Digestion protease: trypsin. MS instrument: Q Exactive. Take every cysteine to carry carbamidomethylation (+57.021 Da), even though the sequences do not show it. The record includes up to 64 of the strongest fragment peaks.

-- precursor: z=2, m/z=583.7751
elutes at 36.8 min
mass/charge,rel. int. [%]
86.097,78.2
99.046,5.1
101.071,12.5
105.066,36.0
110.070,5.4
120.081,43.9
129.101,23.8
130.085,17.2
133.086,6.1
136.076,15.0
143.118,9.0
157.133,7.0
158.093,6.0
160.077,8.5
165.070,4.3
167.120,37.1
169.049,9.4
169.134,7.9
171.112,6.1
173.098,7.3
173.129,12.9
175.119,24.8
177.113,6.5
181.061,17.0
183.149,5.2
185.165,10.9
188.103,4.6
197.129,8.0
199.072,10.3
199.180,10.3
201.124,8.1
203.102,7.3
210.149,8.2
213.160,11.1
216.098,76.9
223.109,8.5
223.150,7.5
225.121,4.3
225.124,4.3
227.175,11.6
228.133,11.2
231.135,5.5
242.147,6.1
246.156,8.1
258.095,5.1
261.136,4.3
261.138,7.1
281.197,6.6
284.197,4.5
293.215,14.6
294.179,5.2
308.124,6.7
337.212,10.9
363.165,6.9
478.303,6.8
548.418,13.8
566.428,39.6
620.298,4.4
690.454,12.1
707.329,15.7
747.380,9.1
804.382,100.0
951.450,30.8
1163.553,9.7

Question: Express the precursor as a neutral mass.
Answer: Take the m/z, subtract 1.00728, multiply what remains by 2, and you get 1165.536 Da.

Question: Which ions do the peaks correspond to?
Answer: y(1) +R at 175.119, y(4) +CWV at 620.298, y(5) +S at 707.329, y(6) +P at 804.382, y(7) +F at 951.450, b(2) +SQ at 216.098, b(3) +F at 363.165, y(1)-NH3 at 158.093, b(2)-NH3 at 199.072, a(2) at 188.103, immonium Q at 101.071, immonium F at 120.081

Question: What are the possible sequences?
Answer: SQFPSCWVR 0.95

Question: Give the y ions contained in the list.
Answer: y1, y4, y5, y6 and y7.

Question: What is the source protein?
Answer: Ribulose bisphosphate carboxylase small subunit (Q9SXH1, Physcomitrium patens), residues 185 to 193 (not unique: other genes encoding it, 2).